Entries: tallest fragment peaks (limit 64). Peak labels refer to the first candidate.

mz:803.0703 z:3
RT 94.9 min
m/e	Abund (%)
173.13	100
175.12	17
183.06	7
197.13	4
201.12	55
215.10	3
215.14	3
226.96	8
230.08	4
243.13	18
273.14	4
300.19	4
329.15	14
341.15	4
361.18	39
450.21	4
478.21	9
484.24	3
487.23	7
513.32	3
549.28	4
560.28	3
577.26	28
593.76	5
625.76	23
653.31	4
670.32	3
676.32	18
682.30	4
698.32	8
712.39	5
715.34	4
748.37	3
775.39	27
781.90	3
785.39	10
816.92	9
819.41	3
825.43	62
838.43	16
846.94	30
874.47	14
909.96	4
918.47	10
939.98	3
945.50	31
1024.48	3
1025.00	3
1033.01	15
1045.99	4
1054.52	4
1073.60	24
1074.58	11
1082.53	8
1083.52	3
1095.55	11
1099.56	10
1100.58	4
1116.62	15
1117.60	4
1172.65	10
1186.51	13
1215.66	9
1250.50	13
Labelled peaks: no ion series assigned
Candidates: unassigned
Observed mass: 2406.189 Da

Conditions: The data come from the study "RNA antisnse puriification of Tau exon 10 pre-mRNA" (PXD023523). Sample from Homo sapiens. Experimental condition: strain: SH-SY5Y; material: cells; genotype: stably expressing Tau minigene; treatment: Tau minigene pre-mRNA probe pull-down; extract: RNA antisense purification after UV crosslinking. The protein sample was treated with trypsin for digestion. The spectra come from Q Exactive HF, and fragmentation was by HCD.